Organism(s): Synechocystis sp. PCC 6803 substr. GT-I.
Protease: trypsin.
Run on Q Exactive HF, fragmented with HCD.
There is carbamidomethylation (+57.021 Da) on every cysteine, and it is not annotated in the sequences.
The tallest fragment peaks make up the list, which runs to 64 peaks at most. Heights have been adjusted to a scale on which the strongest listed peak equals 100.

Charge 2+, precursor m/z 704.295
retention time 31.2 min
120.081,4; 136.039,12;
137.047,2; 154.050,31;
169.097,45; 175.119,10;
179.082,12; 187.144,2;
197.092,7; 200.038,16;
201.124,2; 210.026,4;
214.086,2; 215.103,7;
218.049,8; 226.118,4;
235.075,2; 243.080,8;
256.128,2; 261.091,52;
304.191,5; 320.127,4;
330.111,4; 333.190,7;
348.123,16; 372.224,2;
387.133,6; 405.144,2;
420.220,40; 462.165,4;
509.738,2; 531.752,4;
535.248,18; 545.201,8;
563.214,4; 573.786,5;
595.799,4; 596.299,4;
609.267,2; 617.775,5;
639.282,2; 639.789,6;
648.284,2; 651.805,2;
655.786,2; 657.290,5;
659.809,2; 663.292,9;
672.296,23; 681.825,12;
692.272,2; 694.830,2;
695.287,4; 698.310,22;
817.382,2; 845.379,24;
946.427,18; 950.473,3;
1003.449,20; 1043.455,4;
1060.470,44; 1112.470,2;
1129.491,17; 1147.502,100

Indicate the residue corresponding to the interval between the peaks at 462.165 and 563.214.
With a residue mass of 101.048, threonine (T) matches the gap of 101.049.

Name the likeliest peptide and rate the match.
[Delta:H(2)C(2)]-SM[Oxidation]SGGTFYDSGTR - high, 85%

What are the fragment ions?
1147.502 = y11, 261.091 = b2, 1060.470 = y10, 420.220 = y4, 845.379 = y7, 672.296 = p-CH4SO++, 698.310 = y6, 1003.449 = y9, 535.248 = y5, 946.427 = y8, 1129.491 = y11-H2O, 348.123 = b3, 175.119 = y1, 545.201 = b6-H2O, 243.080 = b2-H2O, 197.092 = b2-CH4SO, 333.190 = y3, 387.133 = b4-H2O, 462.165 = b5, 563.214 = b6, 330.111 = b3-H2O, 120.081 = imm F, 320.127 = a3, 695.287 = p-H2O++, 405.144 = b4, 235.075 = int. M[Oxidation]S, 692.272 = b7-H2O